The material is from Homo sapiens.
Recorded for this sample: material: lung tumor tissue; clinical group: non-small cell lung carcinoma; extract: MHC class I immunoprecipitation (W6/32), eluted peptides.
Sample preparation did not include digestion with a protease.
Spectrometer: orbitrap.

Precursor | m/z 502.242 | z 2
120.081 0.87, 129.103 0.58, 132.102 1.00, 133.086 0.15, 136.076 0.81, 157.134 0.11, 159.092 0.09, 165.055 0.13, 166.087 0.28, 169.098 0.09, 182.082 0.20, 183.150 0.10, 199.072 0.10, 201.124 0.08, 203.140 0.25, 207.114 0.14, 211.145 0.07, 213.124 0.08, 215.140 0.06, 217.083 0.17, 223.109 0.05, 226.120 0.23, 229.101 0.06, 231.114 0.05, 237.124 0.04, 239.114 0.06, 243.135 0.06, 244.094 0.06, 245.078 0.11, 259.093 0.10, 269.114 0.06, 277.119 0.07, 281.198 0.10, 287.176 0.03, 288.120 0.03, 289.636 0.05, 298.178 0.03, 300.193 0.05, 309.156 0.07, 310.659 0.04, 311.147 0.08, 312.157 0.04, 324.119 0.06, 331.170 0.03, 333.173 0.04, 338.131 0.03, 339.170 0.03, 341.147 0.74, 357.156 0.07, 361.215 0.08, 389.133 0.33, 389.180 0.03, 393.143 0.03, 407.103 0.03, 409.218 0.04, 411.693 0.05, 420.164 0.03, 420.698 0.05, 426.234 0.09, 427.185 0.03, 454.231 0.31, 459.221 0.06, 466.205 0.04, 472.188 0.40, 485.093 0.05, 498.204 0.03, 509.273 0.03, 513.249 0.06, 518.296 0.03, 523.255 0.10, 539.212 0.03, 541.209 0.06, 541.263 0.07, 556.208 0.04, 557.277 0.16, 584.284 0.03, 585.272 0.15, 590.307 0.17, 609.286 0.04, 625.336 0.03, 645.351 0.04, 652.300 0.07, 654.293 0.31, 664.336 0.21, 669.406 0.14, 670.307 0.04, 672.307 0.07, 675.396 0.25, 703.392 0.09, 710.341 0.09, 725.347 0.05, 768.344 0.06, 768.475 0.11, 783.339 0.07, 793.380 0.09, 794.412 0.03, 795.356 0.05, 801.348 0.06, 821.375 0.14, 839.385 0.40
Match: MPQDLSEAL
Probability correct: 99%
Monoisotopic mass: 1002.4692 Da | Cleavages seen: 6 of 8 | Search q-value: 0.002 | Species: Homo sapiens | Precursor neutral mass: 1002.469 Da
What each peak is: 132.102 is y1; 472.188 is b4; 654.293 is b6-H2O; 203.140 is y2; 557.277 is a5; 585.272 is b5; 783.339 is b7-H2O; 672.307 is b6; 801.348 is b7; 229.101 is b2